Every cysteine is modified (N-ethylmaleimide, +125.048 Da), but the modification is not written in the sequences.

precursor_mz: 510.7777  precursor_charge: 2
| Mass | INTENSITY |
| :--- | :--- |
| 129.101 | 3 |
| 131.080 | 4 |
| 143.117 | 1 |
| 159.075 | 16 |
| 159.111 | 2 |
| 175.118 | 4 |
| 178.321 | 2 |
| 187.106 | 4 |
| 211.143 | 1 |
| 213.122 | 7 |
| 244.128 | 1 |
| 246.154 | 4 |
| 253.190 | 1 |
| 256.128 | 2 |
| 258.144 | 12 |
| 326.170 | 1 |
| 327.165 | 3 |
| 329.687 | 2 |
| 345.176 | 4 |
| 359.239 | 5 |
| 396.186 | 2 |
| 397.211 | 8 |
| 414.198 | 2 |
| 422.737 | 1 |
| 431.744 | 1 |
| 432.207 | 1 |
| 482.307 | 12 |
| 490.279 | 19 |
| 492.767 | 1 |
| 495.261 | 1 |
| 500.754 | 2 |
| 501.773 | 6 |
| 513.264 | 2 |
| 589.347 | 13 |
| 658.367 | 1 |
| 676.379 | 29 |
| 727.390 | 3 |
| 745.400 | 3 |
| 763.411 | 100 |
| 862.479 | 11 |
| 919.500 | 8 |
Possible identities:
1. TGVSSVMIAR | confident, 99%
Chemical formula: C42H77N13O14S | Theoretical neutral mass: 1019.5434 Da | Mass error: -2.5 ppm | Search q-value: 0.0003
Peaks accounted for: 763.411 y7, 676.379 y6, 490.279 y4, 159.075 b2, 589.347 y5, 258.144 b3, 862.479 y8, 919.500 y9, 501.773 p-H2O++, 359.239 y3, 345.176 b4, 175.118 y1, 187.106 internal VS, 246.154 y2, 131.080 a2, 327.165 b4-H2O, 745.400 y7-H2O, 329.687 y6-H2O++, 414.198 b5-H2O, 159.111 internal VS-CO, 513.264 b6-H2O, 422.737 y8-H2O++, 244.128 internal GVS, 431.744 y8++, 658.367 y6-H2O, 432.207 b5

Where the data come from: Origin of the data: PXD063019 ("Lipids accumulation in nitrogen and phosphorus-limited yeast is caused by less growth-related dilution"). The study covers Yarrowia lipolytica and Rhodotorula toruloides. Recorded for this sample: strain: IFO0880; material: cells; method: label-free data-dependent acquisition, Orbitrap Fusion Lumos. Digestion was done with trypsin. Acquired with HCD fragmentation.